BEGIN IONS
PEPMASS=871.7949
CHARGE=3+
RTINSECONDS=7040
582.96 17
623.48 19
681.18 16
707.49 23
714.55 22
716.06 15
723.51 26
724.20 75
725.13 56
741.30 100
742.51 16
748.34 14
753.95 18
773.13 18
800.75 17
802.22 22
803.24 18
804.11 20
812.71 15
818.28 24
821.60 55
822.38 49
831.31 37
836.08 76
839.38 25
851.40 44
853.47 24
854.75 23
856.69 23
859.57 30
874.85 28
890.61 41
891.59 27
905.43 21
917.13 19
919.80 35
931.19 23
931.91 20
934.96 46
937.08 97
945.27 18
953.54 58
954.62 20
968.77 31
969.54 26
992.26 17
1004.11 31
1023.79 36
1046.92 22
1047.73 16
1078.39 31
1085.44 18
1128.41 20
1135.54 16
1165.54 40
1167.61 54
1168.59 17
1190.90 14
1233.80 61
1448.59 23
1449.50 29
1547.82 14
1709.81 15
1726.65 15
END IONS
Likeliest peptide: QSAVNAGIPVEVPALTLNNLC[+47.9847]GSGLK (prob. 0.35)
Neutral mass: 2612.363 Da
Explained peaks: 724.20: b15++ or b8-NH3, 741.30: b8, 831.31: b17++, 839.38: y8, 937.08: y18++, 945.27: b19++, 953.54: y9, 954.62: y9 iso1, 1165.54: b12, 1167.61: y11, 1168.59: y11 iso1, 1448.59: y14, 1547.82: y15 or b16

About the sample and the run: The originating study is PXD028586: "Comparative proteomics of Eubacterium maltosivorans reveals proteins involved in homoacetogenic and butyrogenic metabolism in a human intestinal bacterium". The sample is from Eubacterium maltosivorans. Sample conditions: material: cells; time: late exponential phase. The protease used was trypsin. MS instrument: LTQ Orbitrap | fragmentation: CID. Fragment masses are of low resolution, good to about 0.5 m/z.